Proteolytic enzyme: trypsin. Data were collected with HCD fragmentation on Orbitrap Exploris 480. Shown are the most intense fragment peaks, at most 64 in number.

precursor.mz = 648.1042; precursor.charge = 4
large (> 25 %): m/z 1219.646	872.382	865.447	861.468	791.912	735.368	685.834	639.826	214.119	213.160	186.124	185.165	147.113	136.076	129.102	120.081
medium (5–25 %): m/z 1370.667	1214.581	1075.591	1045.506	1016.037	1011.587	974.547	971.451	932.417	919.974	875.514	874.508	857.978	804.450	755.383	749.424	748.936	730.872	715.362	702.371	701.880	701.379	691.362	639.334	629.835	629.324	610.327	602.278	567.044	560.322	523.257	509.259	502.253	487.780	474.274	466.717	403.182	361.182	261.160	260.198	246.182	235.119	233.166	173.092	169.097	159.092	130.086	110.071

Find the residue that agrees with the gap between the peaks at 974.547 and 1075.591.
Peak-to-peak difference 101.044; matches threonine (T), residue mass 101.048.

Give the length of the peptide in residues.
It has 24 residues.

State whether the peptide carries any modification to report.
No, there is none to report.

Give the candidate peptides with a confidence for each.
VIIPHKNPDGDAIGSTLGLMHYLK
Estimated probability: 99%

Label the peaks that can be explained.
y1 (147.113); y2 (260.198); y4 (560.322); y5 (691.362); y6 (804.450); y7 (861.468); y8 (974.547); y8^2 (487.780); y9 (1075.591); y11 (1219.646); y11^2 (610.327); y21^3 (755.383); b2 (213.160); b12^2 (629.324); y1-18 (129.102); y1-17 (130.086); a2 (185.165); H immonium (110.071); Y immonium (136.076)

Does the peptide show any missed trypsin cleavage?
Missed sites: 1, after K6.